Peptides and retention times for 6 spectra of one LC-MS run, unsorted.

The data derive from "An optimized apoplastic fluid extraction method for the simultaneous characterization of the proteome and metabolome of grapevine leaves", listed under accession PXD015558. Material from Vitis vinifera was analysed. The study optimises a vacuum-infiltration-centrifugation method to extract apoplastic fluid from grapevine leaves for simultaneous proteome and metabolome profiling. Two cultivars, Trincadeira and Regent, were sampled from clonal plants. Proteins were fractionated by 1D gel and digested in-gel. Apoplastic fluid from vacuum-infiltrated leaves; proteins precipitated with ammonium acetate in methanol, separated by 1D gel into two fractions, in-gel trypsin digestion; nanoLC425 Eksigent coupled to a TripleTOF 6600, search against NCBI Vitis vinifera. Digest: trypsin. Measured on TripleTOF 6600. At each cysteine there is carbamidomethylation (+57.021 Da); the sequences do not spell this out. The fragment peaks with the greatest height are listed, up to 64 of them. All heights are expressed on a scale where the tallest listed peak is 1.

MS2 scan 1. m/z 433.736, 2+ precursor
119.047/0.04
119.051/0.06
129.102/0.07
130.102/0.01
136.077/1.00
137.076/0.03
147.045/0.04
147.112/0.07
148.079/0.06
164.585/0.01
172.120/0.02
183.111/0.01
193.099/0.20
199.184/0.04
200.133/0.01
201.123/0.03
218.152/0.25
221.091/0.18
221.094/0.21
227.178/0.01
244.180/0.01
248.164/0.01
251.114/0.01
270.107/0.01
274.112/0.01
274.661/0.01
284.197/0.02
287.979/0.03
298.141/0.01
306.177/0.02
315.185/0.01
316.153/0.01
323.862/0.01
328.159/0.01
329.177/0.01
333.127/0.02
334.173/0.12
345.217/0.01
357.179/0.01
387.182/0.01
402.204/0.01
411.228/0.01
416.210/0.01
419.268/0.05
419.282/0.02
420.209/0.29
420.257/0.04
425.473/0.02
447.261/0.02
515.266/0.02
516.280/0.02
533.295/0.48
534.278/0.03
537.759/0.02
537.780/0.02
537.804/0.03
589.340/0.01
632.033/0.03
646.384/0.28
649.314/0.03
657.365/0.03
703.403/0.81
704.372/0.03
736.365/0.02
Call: YGLISDAK
How sure: high
Peak annotations: [(136.08, "imm. Y"), (703.40, "y7"), (533.30, "y5"), (420.21, "y4"), (646.38, "y6"), (218.15, "y2"), (193.10, "a2"), (221.09, "b2"), (334.17, "b3"), (129.10, "y1-H2O"), (147.11, "y1"), (419.27, "a4"), (199.18, "int. LI-CO"), (201.12, "y2-NH3"), (534.28, "b5"), (649.31, "b6"), (284.20, "int. GLI"), (306.18, "a3"), (447.26, "b4"), (515.27, "y5-H2O"), (516.28, "b5-H2O"), (227.18, "int. LI"), (315.19, "y6-NH3++"), (316.15, "y3-NH3"), (387.18, "int. ISDA"), (402.20, "y4-H2O")]
tR = 25.7 min

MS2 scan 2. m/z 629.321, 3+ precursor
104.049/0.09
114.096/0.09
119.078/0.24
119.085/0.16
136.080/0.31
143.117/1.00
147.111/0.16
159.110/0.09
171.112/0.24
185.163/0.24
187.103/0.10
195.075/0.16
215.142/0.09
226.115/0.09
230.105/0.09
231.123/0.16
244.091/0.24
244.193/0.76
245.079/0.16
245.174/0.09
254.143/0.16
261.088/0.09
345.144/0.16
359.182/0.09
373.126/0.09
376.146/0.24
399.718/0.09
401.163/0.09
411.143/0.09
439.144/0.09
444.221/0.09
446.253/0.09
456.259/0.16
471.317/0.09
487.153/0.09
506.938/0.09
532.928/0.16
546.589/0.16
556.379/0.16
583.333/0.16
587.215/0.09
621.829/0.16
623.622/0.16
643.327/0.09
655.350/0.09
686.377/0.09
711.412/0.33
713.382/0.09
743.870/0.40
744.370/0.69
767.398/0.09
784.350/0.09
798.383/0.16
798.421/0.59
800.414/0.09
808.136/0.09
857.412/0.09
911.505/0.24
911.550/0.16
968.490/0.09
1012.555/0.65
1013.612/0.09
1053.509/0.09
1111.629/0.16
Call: GLTQDEMVTLSGAHTIGR
How sure: high
Peak annotations: [(143.12, "a2"), (744.37, "y14++ iso1"), (1012.56, "y10"), (798.42, "y8"), (743.87, "y14++"), (171.11, "b2"), (911.51, "y9"), (345.14, "int. TQD"), (456.26, "y9++"), (583.33, "y5"), (621.83, "y12++"), (1111.63, "y11"), (399.72, "y8++")]
tR = 38.5 min

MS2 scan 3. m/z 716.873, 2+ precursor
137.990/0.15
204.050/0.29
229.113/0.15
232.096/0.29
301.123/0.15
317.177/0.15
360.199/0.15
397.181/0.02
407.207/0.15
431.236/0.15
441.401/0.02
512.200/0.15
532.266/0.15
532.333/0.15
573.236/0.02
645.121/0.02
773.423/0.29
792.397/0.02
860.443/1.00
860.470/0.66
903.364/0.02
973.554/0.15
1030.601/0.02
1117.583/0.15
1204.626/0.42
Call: EVSSGISGAITAQGR
How sure: high
Peak annotations: [(860.47, "y9"), (1204.63, "y13"), (232.10, "int. SSG"), (773.42, "y8"), (229.11, "b2"), (360.20, "y3"), (431.24, "y4"), (532.27, "y5"), (973.55, "y10"), (1117.58, "y12"), (1030.60, "y11")]
tR = 28.9 min

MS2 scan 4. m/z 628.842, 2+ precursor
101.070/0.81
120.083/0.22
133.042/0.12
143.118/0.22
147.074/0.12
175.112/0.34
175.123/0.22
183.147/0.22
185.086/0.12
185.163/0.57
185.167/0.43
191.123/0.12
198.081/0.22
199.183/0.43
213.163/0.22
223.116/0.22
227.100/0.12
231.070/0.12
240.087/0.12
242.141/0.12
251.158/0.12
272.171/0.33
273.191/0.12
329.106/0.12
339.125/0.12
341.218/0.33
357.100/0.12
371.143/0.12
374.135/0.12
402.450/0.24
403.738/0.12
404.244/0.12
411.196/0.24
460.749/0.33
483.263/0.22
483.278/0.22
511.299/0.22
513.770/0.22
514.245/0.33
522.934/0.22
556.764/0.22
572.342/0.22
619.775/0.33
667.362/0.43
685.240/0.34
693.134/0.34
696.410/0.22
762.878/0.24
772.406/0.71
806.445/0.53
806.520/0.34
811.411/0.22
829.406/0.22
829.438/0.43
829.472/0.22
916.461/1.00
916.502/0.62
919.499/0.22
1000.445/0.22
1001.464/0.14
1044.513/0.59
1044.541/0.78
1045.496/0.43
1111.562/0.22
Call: VLQSGSIHYPR
How sure: high
Peak annotations: [(916.46, "y8"), (101.07, "imm. Q"), (772.41, "y6"), (1044.51, "y9"), (185.17, "a2"), (667.36, "b7-H2O"), (829.44, "y7"), (272.17, "y2"), (341.22, "b3"), (514.25, "y9-NH3++"), (175.12, "y1"), (213.16, "b2"), (513.77, "y9-H2O++"), (811.41, "y7-H2O")]
tR = 23.5 min

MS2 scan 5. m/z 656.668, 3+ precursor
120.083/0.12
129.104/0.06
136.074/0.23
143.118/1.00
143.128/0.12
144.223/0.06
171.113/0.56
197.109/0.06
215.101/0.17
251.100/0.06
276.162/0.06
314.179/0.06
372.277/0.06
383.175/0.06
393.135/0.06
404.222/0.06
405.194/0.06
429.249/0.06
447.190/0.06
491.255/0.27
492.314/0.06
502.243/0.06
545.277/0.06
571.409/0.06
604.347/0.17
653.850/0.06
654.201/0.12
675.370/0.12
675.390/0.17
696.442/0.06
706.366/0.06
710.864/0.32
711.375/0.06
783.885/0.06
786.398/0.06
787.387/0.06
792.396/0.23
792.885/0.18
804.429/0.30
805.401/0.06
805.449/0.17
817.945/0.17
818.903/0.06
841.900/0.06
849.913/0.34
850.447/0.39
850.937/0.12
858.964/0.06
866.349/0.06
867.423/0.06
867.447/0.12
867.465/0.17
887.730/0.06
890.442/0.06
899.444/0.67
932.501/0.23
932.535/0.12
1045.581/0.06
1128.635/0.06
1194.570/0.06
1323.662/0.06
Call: AVVDYNNM[Oxidation]LKEALSQTR
How sure: high
Peak annotations: [(143.12, "a2"), (899.44, "y15++"), (171.11, "b2"), (849.91, "y14++"), (710.86, "y12++"), (804.43, "y7"), (491.26, "y4"), (136.07, "imm. Y"), (792.40, "y13++"), (932.50, "y8"), (792.89, "y13++ iso1"), (215.10, "int. VD"), (604.35, "y5"), (675.37, "y6"), (867.45, "y15-CH4SO++"), (276.16, "y2"), (393.14, "int. DYN"), (404.22, "y3"), (653.85, "y11++"), (711.38, "y12++ iso1"), (783.89, "y13-NH3++"), (786.40, "y7-H2O"), (787.39, "y7-NH3"), (890.44, "y15-H2O++"), (1045.58, "y9"), (1128.64, "y10-CH4SO")]
tR = 40.2 min

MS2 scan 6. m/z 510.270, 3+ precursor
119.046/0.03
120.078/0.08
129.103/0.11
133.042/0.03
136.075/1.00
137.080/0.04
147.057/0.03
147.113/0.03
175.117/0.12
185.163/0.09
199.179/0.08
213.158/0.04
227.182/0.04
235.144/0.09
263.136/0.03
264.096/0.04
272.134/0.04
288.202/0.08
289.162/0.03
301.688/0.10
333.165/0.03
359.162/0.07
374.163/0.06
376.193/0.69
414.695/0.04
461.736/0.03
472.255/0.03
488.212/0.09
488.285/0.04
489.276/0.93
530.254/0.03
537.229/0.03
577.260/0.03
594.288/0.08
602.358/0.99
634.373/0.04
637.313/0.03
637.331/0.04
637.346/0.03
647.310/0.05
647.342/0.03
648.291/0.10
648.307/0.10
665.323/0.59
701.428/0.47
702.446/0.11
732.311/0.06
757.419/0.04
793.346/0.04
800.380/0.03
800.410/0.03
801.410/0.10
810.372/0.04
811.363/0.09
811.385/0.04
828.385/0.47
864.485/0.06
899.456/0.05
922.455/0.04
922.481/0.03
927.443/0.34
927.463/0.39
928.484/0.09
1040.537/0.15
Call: KYTSNAYVILSNR
How sure: fairly high
Peak annotations: [(136.08, "imm. Y"), (602.36, "y5"), (489.28, "y4"), (376.19, "y3"), (665.32, "b6"), (828.39, "b7"), (701.43, "y6"), (927.46, "b8"), (1040.54, "b9"), (175.12, "y1"), (648.29, "b6-NH3"), (301.69, "y5++"), (811.36, "b7-NH3"), (235.14, "int. YV-CO"), (185.16, "int. VI-CO"), (594.29, "b5"), (359.16, "y3-NH3"), (864.49, "y7"), (374.16, "int. TSNA"), (899.46, "a8"), (647.31, "b6-H2O"), (137.08, "imm. Y iso1"), (414.70, "b7++"), (810.37, "b7-H2O"), (272.13, "y2-NH3"), (213.16, "int. VI"), (637.33, "a6"), (811.39, "b7-H2O iso1"), (577.26, "b5-NH3"), (333.17, "b6++"), (472.26, "y4-NH3"), (289.16, "y2"), (800.38, "a7"), (263.14, "int. YV")]
tR = 30.2 min